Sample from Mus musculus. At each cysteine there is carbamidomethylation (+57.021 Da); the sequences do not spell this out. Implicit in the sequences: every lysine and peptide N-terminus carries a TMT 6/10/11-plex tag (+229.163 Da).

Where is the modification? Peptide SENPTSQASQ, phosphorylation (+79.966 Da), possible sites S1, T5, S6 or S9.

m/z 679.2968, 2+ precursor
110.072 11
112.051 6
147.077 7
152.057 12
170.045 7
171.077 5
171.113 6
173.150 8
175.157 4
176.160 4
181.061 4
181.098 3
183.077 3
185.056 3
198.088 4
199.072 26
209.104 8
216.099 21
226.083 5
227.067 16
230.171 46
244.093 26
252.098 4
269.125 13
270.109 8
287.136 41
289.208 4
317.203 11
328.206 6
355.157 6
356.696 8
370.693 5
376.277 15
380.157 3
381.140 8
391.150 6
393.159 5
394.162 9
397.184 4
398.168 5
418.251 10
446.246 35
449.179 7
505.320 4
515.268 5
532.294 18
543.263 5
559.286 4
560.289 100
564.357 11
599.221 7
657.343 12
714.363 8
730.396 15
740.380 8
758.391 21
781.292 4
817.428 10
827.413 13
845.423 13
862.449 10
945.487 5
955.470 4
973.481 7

With the modification at S9, the peptide reads SENPTSQAS[+79.9663]Q. The signal assigned to b6 at 845.423 and b7 at 973.481 is compatible with S9 and not with S6. Ion(s) b5 at 758.391, b6 at 845.423 and b7 at 973.481: match for S9, no match for T5. Judged by b2 at 446.246, b3 at 560.289 and b5 at 758.391, the fit is to S9 and not to S1.

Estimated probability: 0.99
Peak labels:
mz,ion
147.08,y1
317.20,b1
446.25,b2
560.29,b3
657.34,b4
758.39,b5
845.42,b6
973.48,b7
216.10,y2-H3PO4
287.14,y3-H3PO4
543.26,b3-NH3
740.38,b5-H2O
827.41,b6-H2O
955.47,b7-H2O
289.21,a1
418.25,a2
532.29,a3
730.40,a5
817.43,a6
945.49,a7
226.08,int EN-H2O
244.09,int EN
230.17,tag ion